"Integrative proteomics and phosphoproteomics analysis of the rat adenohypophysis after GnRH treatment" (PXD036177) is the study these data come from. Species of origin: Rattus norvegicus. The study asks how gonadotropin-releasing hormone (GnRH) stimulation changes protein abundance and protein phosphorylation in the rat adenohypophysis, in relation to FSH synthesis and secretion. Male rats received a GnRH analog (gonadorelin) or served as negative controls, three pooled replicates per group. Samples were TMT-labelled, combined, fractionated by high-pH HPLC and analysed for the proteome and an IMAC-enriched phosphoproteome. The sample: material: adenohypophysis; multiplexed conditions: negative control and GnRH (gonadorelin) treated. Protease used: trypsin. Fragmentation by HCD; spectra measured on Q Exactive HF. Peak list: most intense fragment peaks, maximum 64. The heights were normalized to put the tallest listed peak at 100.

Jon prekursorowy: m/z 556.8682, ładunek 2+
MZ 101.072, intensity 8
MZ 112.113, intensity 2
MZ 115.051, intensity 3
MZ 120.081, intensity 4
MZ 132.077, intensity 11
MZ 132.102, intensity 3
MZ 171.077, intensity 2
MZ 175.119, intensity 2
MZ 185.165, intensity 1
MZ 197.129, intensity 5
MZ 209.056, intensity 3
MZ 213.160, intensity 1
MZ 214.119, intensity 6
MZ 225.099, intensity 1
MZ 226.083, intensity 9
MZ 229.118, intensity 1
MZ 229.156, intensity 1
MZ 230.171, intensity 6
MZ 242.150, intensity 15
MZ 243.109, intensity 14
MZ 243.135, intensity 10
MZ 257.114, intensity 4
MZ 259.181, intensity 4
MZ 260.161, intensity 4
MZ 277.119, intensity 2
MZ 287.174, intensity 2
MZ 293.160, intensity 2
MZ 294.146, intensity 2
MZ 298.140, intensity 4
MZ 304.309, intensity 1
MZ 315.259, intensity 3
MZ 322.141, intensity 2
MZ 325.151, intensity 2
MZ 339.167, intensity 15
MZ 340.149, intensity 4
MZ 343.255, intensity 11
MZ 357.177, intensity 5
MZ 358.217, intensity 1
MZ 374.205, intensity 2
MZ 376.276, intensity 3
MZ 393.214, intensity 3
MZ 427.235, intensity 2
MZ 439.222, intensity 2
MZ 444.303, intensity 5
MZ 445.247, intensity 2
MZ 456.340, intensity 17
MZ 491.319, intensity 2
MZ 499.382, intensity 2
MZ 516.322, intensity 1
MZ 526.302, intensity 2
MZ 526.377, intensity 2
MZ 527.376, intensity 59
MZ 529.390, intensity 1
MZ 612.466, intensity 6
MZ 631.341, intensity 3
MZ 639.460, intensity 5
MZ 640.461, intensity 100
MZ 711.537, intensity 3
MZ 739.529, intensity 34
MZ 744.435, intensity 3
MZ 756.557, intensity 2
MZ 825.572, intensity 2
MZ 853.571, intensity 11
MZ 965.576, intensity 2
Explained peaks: immonium Q at 101.072; y1 at 132.102; LV-CO internal at 185.165; LV internal at 213.160; VN internal at 214.119; tag ion at 230.171; y2-H2O at 242.150; NQ internal at 243.109; y2-NH3 at 243.135; y2 at 260.161; a1 at 315.259; b1 at 343.255; y3-NH3 at 357.177; y3 at 374.205; b2 at 456.340; a3 at 499.382; b3 at 527.376; a4 at 612.466; b4 at 640.461; a5 at 711.537; b5 at 739.529; a6 at 825.572; b6 at 853.571
ID: (+229.16)-LLALVNQL (confidence 99%)
Molecular formula: C49[13C]4H94N11[15N]O13; Calculated monoisotopic mass: 1111.7168 Da; Precursor error: +4.5 ppm; Explained intensity: 71%; Backbone bonds with an ion: 7 of 7; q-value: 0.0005; From protein: DNA mismatch repair protein (Msh6, D4A0U9); Protein's organism: Rattus norvegicus; Neutral mass: 1111.722 Da